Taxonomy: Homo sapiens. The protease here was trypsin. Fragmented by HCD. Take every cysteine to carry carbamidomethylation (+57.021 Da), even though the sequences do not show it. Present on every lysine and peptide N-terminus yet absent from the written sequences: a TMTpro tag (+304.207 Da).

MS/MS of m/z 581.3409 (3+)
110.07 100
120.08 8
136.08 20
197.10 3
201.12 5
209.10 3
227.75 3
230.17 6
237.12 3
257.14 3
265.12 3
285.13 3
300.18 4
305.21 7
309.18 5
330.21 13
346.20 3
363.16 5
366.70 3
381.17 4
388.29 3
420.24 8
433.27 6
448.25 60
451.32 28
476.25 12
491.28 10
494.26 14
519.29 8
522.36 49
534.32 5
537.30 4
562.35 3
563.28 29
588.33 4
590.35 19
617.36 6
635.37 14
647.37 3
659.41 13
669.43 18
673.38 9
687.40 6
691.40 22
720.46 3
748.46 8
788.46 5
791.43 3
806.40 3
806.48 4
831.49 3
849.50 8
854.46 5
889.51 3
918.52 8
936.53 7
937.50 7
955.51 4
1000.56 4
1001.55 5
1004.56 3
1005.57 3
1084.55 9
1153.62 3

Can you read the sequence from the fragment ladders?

Precursor: m/z 581.3409; charge: 3+; neutral mass: 1741.001 Da.

Start at 19.018 (water plus a proton) and follow the y series from the C-terminus:
y1 451.32: +432.30 = K(+304.21)
y2 522.36: +71.04 = A
y3 669.43: +147.07 = F
y4 806.48: +137.05 = H
Last y -> MH+ (whole peptide): 935.53 = a stretch of undetermined residues

The b-ion series, read from the N-terminus, with a start of 1.007 (one proton):
b1 433.27: +432.26 = Q with the terminal +304.21
b2 534.32: +101.05 = T
b3 635.37: +101.05 = T
b4 748.46: +113.09 = L/I
b5 849.50: +101.04 = T
b6 936.53: +87.03 = S

The peptide matched here is QTTITSHFAK; its mass is calculated as 1741.002 Da. Note that the steps do not separate L from I.

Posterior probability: 0.99
Fragment matches:
y1 +K	451.32
y2 +A	522.36
y3 +F	669.43
y4 +H	806.48
b1 +Q	433.27
b2 +T	534.32
b3 +T	635.37
b4 +I	748.46
b5 +T	849.50
b6 +S	936.53
b7++ +H	537.30
b3-H2O	617.36
b5-H2O	831.49
b6-H2O	918.52
a4	720.46
int HF-CO	257.14
int HF	285.13
imm. H	110.07
imm. F	120.08
tag ion	305.21